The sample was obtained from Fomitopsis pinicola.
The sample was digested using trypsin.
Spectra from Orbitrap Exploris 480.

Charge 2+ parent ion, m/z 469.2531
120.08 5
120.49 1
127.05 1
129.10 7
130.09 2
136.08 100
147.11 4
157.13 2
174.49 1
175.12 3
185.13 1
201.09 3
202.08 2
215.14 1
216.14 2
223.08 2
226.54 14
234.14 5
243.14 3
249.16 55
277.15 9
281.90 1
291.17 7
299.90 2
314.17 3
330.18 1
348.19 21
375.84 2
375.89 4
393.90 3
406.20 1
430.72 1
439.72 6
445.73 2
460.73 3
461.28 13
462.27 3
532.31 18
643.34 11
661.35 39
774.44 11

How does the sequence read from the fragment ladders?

The 2+ precursor ion, m/z 469.2531, has neutral mass 936.492 Da.

y ions read from the C-terminal end; the starting point is water plus a proton (19.018):
y1 147.11: +128.09 = K
y2 234.14: +87.03 = S
y3 291.17: +57.03 = G
y4 348.19: +57.02 = G
y5 461.28: +113.09 = L/I
y6 532.31: +71.03 = A
y7 661.35: +129.04 = E
y8 774.44: +113.09 = L/I
Mass difference, last y ion to MH+: 163.06 = Y

Reading the b ions from the N-terminus, with a proton (1.007) as the start:
b2 277.15: +276.14 = possibly L/I + Y (order not shown)
b3 406.20: +129.05 = E

YLEAIGGSK is the matched peptide, and its calculated mass is 936.492 Da. The mass differences alone cannot distinguish L from I.

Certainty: 99%
Peak annotations: 129.10 y_1-H2O, 130.09 y_1-NH3, 136.08 Y immonium, 147.11 y_1, 157.13 internal AI-CO, 185.13 internal AI, 201.09 internal EA, 202.08 internal GGS, 216.14 y_2-H2O, 234.14 y_2, 243.14 internal LE, 249.16 a_2, 277.15 b_2, 291.17 y_3, 314.17 internal LEA, 330.18 y_4-H2O, 348.19 y_4, 406.20 b_3, 461.28 y_5, 532.31 y_6, 643.34 y_7-H2O, 661.35 y_7, 774.44 y_8